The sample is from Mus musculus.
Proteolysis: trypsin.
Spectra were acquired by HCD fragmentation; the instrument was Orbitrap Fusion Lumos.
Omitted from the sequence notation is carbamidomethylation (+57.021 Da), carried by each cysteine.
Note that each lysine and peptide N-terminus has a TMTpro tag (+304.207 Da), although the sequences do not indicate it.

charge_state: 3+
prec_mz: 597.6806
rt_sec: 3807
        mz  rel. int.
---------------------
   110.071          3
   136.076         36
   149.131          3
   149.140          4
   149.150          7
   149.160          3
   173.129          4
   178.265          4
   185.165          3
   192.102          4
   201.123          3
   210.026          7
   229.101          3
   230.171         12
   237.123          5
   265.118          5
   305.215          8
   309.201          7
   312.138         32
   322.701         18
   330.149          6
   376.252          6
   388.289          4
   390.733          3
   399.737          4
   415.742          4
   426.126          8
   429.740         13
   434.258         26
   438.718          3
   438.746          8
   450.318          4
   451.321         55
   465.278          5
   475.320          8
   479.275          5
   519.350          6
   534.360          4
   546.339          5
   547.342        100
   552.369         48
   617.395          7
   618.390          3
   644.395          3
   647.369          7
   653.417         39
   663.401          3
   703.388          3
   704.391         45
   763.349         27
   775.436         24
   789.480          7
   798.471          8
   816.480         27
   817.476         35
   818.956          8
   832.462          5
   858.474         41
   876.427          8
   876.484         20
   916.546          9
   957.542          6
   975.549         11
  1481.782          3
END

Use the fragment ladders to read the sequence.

For the precursor at m/z 597.6806 in charge state 3+, the neutral mass is 1790.020 Da.

The y-ion series, read from the C-terminus, with a start of 19.018 (water plus a proton):
y1 451.321: +432.303 = K(+304.21)
y2 552.369: +101.048 = T
y3 653.417: +101.048 = T
y4 816.480: +163.063 = Y
The gap from the last y ion to the whole peptide (MH+) is 974.55, which corresponds to a gap (residues unknown)

From the N-terminus, the b series, with one proton (1.007) as its origin:
b1 434.258: +433.251 = E with the terminal +304.21
b2 547.342: +113.084 = L/I
b3 644.395: +97.053 = P
b4 775.436: +131.041 = M
b5 876.484: +101.048 = T
b6 975.549: +99.065 = V

Sequence matched: EIPMTVYTTK (theoretical mass 1790.015 Da). The masses do not tell L from I, so that choice is not read from the ladders.

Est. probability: 0.99
Identified fragments:
b2	547.342
y1	451.321
y2	552.369
b5-18	858.474
y3	653.417
Imm-Y	136.076
PMT-18 internal	312.138
y4	816.480
b1	434.258
b4	775.436
b5	876.484
b6	975.549
tag ion	305.215
y4-18	798.471
b6-18	957.542
a2	519.350
PMT internal	330.149
YT-28 internal	237.123
YT internal	265.118
TV-28 internal	173.129
y4-18^2	399.737
y2-18	534.360
TV internal	201.123
b3	644.395
PM internal	229.101